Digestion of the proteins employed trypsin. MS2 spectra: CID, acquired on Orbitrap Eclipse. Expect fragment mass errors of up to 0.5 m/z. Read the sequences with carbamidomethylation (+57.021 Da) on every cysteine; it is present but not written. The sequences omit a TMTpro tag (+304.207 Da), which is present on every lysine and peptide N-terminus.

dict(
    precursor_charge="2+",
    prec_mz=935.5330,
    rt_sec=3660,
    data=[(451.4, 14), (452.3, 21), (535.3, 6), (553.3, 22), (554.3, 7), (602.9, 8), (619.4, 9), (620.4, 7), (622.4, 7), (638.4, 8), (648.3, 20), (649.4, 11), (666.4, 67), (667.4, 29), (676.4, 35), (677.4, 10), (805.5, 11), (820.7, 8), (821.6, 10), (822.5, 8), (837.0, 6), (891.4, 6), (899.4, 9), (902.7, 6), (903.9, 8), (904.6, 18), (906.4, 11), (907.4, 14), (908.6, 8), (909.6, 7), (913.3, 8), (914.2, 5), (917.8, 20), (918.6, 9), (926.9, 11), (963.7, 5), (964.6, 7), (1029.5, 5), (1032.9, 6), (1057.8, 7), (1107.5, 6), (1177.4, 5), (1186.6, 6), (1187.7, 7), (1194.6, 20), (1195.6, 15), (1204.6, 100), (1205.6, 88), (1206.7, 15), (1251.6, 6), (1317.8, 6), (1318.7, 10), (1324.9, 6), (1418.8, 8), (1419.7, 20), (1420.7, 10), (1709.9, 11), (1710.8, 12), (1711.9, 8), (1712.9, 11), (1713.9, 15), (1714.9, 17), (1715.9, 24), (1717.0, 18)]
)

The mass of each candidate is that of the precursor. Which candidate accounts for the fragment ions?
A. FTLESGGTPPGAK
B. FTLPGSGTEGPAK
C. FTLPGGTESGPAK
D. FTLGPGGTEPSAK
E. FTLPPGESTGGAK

B, that is, FTLPGSGTEGPAK.

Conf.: very strong
Ions assigned:
1204.6,y10
1205.6,y10 isotope
666.4,b3
676.4,y4
667.4,b3 isotope
553.3,b2
452.3,b1
1419.7,b12
1194.6,b9
648.3,b3-18
1195.6,b9 isotope
907.4,b6
451.4,y1
805.5,y5
649.4,b3-18 isotope
906.4,y6
677.4,y4 isotope
1420.7,b12 isotope
619.4,y3
638.4,a3
1418.8,y12
820.7,b5
602.9,y10(2+)
1187.7,y10-17
964.6,b7
535.3,b2-18
1317.8,y11
1186.6,y10-18
1251.6,b10
1107.5,y9
963.7,y7